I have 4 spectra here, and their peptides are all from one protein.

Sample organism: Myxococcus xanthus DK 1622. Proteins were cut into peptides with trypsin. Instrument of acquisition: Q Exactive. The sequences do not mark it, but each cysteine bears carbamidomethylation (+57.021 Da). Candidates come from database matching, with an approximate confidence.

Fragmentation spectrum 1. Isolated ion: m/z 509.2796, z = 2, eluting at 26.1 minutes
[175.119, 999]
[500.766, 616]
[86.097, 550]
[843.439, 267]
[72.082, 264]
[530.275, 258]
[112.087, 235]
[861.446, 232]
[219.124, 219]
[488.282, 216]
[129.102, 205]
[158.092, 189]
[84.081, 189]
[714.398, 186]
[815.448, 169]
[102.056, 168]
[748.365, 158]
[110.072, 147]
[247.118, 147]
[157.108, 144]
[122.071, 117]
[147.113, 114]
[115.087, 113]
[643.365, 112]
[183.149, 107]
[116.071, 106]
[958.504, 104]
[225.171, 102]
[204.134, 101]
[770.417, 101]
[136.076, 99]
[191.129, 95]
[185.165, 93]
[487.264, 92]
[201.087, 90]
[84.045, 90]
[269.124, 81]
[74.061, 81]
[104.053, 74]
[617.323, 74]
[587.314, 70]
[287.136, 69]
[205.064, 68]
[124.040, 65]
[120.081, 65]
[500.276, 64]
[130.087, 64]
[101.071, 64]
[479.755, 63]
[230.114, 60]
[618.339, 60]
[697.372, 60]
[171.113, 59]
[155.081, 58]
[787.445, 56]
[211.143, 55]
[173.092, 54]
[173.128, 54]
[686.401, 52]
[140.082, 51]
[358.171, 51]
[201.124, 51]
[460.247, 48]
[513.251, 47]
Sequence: RLMELAER
Match confidence: 99%
Labelled peaks: 84.045 [imm. E-18], 86.097 [imm. L/I], 102.056 [imm. E], 104.053 [imm. M], 112.087 [imm. R-17], 157.108 [y1-18], 158.092 [y1-17], 173.092 [internal AE-28], 175.119 [y1], 201.087 [internal AE], 287.136 [y2-17], 358.171 [y3-17], 488.282 [y4], 500.276 [precursor-18^2], 500.766 [precursor-17^2], 513.251 [b4-17], 530.275 [b4], 617.323 [y5], 643.365 [b5], 686.401 [a6], 697.372 [b6-17], 714.398 [b6], 748.365 [y6], 815.448 [a7], 843.439 [b7], 861.446 [y7]

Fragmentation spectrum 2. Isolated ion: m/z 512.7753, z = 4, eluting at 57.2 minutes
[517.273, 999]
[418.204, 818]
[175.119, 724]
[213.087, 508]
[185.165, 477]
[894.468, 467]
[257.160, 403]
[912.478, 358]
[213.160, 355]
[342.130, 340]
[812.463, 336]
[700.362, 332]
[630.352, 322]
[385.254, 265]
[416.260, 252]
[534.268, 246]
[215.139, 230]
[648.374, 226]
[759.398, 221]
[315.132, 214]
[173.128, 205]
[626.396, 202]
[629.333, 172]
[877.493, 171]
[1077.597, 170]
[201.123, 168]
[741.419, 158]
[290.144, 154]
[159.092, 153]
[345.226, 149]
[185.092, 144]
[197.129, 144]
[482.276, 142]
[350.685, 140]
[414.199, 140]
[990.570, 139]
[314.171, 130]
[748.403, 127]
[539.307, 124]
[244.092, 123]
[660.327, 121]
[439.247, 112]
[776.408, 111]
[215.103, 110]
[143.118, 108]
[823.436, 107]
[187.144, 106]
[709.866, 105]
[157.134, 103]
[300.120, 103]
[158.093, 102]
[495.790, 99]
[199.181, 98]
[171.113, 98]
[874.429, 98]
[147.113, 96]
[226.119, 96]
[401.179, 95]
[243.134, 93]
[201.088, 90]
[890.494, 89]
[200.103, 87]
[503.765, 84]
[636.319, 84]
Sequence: KHLGQLAELSPDELVQDR
Match confidence: 99%
Labelled peaks: 158.093 [y1-17], 175.119 [y1], 290.144 [y2], 300.120 [internal SPD], 314.171 [internal LAE], 342.130 [internal PDE], 401.179 [y3-17], 418.204 [y3], 439.247 [b8^2], 495.790 [b9^2], 517.273 [y4], 539.307 [b10^2], 630.352 [y5], 709.866 [b13^2], 759.398 [y6], 874.429 [y7], 877.493 [b8], 990.570 [b9], 1077.597 [b10]

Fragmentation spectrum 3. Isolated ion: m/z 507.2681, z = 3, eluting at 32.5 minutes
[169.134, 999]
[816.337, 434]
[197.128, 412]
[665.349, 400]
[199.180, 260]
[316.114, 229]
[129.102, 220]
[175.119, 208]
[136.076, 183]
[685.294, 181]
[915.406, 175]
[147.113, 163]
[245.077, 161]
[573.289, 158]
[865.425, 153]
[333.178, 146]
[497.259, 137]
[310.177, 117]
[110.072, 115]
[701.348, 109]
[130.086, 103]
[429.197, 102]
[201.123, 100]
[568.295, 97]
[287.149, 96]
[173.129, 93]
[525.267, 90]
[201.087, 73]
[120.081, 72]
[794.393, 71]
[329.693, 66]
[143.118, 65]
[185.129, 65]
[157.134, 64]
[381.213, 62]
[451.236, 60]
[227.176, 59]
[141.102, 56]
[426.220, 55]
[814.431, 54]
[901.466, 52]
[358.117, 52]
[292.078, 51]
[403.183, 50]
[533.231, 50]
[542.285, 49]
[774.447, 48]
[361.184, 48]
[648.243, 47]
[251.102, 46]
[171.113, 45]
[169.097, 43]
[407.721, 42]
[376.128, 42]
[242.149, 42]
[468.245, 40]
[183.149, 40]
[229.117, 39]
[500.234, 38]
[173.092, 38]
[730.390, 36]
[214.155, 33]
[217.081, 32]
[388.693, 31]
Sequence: IIDEAIAEPAGGAHR
Match confidence: 99%
Labelled peaks: 110.072 [imm. H], 175.119 [y1], 199.180 [a2], 227.176 [b2], 316.114 [internal DEA], 333.178 [y7^2], 388.693 [y8-18^2], 429.197 [internal IDEA], 497.259 [y5], 542.285 [b5], 568.295 [y6], 665.349 [y7], 794.393 [y8], 865.425 [y9]

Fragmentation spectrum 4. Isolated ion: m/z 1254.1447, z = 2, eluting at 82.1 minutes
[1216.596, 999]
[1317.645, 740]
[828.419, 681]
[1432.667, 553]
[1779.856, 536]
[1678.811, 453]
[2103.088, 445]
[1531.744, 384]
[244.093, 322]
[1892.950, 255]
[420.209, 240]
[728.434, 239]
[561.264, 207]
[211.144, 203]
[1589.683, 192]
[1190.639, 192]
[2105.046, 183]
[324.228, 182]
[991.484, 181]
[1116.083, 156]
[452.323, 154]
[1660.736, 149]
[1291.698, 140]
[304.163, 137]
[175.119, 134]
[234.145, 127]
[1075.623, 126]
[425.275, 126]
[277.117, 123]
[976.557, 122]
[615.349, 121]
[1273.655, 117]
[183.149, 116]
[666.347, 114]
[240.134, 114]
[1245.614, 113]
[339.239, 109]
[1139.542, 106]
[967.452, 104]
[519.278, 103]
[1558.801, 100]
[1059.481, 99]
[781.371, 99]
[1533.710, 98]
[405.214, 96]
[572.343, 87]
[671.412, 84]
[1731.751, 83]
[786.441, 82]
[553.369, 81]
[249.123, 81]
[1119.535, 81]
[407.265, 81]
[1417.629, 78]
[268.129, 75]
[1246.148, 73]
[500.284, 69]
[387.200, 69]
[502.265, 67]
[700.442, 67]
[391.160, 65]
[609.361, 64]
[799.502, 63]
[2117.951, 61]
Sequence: FEKPILTFVDTPGAYPGIGAEER
Match confidence: 99%
Labelled peaks: 175.119 [y1], 183.149 [internal PI-28], 211.144 [internal PI], 249.123 [a2], 277.117 [b2], 304.163 [y2], 324.228 [internal PIL], 339.239 [internal KPI], 387.200 [b3-18], 405.214 [b3], 425.275 [internal PILT], 452.323 [internal KPIL], 502.265 [b4], 561.264 [y5], 572.343 [internal PILTF], 615.349 [b5], 671.412 [internal PILTFV], 700.442 [a6], 728.434 [b6], 828.419 [y8], 976.557 [b8], 991.484 [y9], 1075.623 [b9], 1116.083 [y21^2], 1119.535 [y11], 1190.639 [b10], 1216.596 [y12], 1245.614 [precursor-17^2], 1291.698 [b11], 1317.645 [y13], 1432.667 [y14], 1531.744 [y15], 1678.811 [y16], 1779.856 [y17], 1892.950 [y18], 2103.088 [y20]
Probably co-isolated: DQFPTSTAAGNYDTAWDFVGESK (2+, m/z 1254.05): 234.145 [y2], 244.093 [b2], 391.160 [b3], 420.209 [y4], 519.278 [y5], 666.347 [y6], 781.371 [y7], 967.452 [y8], 1139.542 [y10], 1417.629 [y12]

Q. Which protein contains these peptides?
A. Acetyl-coenzyme A carboxylase carboxyl transferase subunit alpha (accA, Q1D555).

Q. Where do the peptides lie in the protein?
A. RLMELAER (145-152), FEKPILTFVDTPGAYPGIGAEER (153-175), IIDEAIAEPAGGAHR (263-277), KHLGQLAELSPDELVQDR (292-309).

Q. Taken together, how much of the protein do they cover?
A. Residues covered: 64; residues in the protein: 322; coverage: 20%.